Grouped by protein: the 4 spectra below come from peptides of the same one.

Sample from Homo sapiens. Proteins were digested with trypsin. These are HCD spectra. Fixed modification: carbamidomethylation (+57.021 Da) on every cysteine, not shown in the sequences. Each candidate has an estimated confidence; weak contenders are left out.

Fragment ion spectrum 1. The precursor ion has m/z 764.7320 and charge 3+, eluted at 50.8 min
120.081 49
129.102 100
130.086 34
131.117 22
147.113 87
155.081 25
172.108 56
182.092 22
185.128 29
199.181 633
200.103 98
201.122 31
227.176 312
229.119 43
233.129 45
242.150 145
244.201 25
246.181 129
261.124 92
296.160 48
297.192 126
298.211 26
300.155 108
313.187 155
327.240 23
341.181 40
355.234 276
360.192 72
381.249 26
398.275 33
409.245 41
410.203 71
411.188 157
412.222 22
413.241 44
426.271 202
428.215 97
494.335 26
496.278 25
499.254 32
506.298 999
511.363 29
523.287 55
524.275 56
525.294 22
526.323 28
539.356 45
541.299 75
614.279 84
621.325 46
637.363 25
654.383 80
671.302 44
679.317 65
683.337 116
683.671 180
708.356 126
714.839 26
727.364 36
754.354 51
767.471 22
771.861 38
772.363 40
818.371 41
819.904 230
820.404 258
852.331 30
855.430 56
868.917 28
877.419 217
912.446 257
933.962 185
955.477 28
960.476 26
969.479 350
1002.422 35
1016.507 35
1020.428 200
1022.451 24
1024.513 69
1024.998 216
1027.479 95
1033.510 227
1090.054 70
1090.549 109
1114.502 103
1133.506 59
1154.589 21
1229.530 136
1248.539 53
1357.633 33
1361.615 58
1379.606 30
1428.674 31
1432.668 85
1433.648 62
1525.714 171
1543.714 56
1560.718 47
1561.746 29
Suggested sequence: ILQALDLPAKDSN[Deamidated]GFSDPYVK
Certainty: 99%
Fragment ions: 120.081 = imm(F); 129.102 = y1-H2O+; 130.086 = y1-NH3+; 147.113 = y1+; 172.108 = QA-CO internal; 185.128 = AL internal; 199.181 = a2+; 200.103 = QA internal; 201.122 = LD-CO internal; 227.176 = b2+; 229.119 = LD internal; 233.129 = PY-CO internal; 242.150 = LQ internal; 246.181 = y2+; 261.124 = PY internal; 297.192 = PAK internal; 300.155 = ALD internal; 313.187 = LQA internal; 327.240 = a3+; 355.234 = b3+; 360.192 = PYV internal; 398.275 = a4+; 409.245 = y3+; 412.222 = PAKD internal; 413.241 = ALDL internal; 426.271 = b4+; 428.215 = y7++; 499.254 = PAKDS internal; 506.298 = y4+; 511.363 = a5+; 539.356 = b5+; 614.279 = PAKDSN[Deamidated] internal; 621.325 = y5+; 637.363 = b6-NH3+; 654.383 = b6+; 679.317 = y12++; 708.356 = y6+; 714.839 = y13++; 754.354 = y14-H2O++; 767.471 = b7+; 819.904 = y15++; 820.404 = y15++ M+1; 855.430 = y7+; 877.419 = y16++; 912.446 = y8+; 933.962 = y17++; 960.476 = y18-H2O++; 969.479 = y18++; 1024.513 = y19-H2O++; 1024.998 = y19-NH3++; 1027.479 = y9+; 1033.510 = y19++; 1090.054 = y20++; 1090.549 = y20++ M+1; 1114.502 = y10+; 1229.530 = y11+; 1357.633 = y12+; 1428.674 = y13+; 1525.714 = y14+

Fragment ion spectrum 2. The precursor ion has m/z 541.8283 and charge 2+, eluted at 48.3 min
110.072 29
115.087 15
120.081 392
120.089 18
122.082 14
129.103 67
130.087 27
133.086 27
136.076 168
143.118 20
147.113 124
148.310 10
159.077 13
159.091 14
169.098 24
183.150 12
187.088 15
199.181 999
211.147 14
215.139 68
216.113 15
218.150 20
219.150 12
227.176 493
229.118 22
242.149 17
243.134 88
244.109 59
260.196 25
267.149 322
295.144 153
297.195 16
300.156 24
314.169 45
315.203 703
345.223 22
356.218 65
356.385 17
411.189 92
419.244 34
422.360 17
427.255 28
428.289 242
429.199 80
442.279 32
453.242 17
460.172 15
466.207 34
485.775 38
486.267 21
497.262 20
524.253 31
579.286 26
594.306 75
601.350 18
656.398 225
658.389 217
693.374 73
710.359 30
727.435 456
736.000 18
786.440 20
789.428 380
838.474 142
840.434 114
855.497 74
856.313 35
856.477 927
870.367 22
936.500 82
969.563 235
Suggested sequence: ILQ[Deamidated]ALDLPAK
Certainty: 99%
Fragment ions: 129.103 = y1-H2O+; 130.087 = y1-NH3+; 147.113 = y1+; 169.098 = PA internal; 199.181 = a2+; 215.139 = LQ[Deamidated]-CO internal; 218.150 = y2+; 227.176 = b2+; 229.118 = LD internal; 243.134 = LQ[Deamidated] internal; 300.156 = ALD internal; 314.169 = LQ[Deamidated]A internal; 315.203 = y3+; 356.218 = b3+; 427.255 = b4+; 428.289 = y4+; 429.199 = Q[Deamidated]ALD internal; 656.398 = y6+; 727.435 = y7+; 838.474 = y8-H2O+; 856.477 = y8+; 969.563 = y9+

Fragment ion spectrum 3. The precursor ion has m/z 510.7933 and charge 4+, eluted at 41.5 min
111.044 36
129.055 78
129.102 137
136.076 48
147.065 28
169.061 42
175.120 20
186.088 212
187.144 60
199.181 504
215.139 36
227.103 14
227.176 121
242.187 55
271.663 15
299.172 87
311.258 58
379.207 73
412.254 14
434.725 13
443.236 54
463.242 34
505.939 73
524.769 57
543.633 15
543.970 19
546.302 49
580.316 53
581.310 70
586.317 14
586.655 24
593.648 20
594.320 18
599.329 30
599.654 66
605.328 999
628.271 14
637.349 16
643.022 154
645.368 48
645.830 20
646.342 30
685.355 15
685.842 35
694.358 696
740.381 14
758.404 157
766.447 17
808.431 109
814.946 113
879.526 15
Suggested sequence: LIGQIKPELYQGTGPGGRR
Certainty: 99%
Fragment ions: 136.076 = imm(Y); 175.120 = y1+; 186.088 = GQ internal; 199.181 = a2+; 227.103 = PE internal; 227.176 = b2+; 242.187 = IK internal; 271.663 = y5++; 299.172 = IGQ internal; 379.207 = y8++; 412.254 = b4+; 434.725 = y9-NH3++; 443.236 = y9++; 463.242 = y13+++; 505.939 = y14+++; 524.769 = y10++; 543.633 = y15+++; 543.970 = y15+++ M+1; 581.310 = y11++; 586.317 = y16+++; 586.655 = y16+++ M+1; 605.328 = y17+++; 643.022 = y18+++; 645.830 = y12++; 685.355 = y13-H2O++; 685.842 = y13-NH3++; 694.358 = y13++; 740.381 = y8-NH3+; 758.404 = y14++; 814.946 = y15++; 879.526 = b8+

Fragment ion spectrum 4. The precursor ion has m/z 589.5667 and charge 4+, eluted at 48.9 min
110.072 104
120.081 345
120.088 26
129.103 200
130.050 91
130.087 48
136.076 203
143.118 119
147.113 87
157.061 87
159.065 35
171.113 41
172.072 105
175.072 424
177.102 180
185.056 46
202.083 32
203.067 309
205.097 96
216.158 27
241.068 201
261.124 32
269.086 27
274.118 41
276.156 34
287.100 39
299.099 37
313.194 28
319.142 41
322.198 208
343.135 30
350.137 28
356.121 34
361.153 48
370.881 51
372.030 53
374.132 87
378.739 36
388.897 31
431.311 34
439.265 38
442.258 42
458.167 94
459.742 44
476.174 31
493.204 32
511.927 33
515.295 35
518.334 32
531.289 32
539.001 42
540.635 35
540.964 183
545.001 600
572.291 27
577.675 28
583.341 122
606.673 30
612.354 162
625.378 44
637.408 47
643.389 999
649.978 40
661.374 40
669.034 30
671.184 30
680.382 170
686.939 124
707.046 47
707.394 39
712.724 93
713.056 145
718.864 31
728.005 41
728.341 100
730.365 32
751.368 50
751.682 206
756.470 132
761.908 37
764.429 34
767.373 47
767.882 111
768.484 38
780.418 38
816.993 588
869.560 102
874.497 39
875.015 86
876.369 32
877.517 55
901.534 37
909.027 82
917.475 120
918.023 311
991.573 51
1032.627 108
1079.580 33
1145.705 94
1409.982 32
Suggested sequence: DSNGFSDPYVKIYLLPDRKK
Certainty: 99%
Fragment ions: 120.081 = imm(F); 129.103 = y1-H2O+; 130.087 = y1-NH3+; 136.076 = imm(Y); 147.113 = y1+; 172.072 = NG internal; 175.072 = a2+; 177.102 = GF-CO internal; 185.056 = b2-H2O+; 202.083 = SN internal; 203.067 = b2+; 205.097 = GF internal; 216.158 = y3++; 261.124 = PY internal; 299.099 = b3-H2O+; 313.194 = y5-H2O++; 319.142 = NGF internal; 322.198 = y5++; 350.137 = FSD internal; 356.121 = b4-H2O+; 374.132 = b4+; 378.739 = y6++; 431.311 = y3+; 518.334 = KIYL internal; 545.001 = y13+++; 583.341 = y14+++; 612.354 = y15+++; 625.378 = y5-H2O+; 637.408 = y10++; 643.389 = y5+; 661.374 = y16+++; 680.382 = y17+++; 686.939 = y11++; 756.470 = y6+; 768.484 = y12++; 816.993 = y13++; 869.560 = y7+; 874.497 = y14++; 909.027 = y15-H2O++; 918.023 = y15++; 991.573 = y16++; 1032.627 = y8+; 1145.705 = y9+

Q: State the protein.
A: Synaptotagmin-3 (SYT3, Q9BQG1).

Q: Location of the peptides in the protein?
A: LIGQIKPELYQGTGPGGRR (266-284), ILQALDLPAK (320-329), ILQALDLPAKDSNGFSDPYVK (320-340), DSNGFSDPYVKIYLLPDRKK (330-349).

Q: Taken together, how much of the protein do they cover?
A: 49 of the 590 residues, or 8%.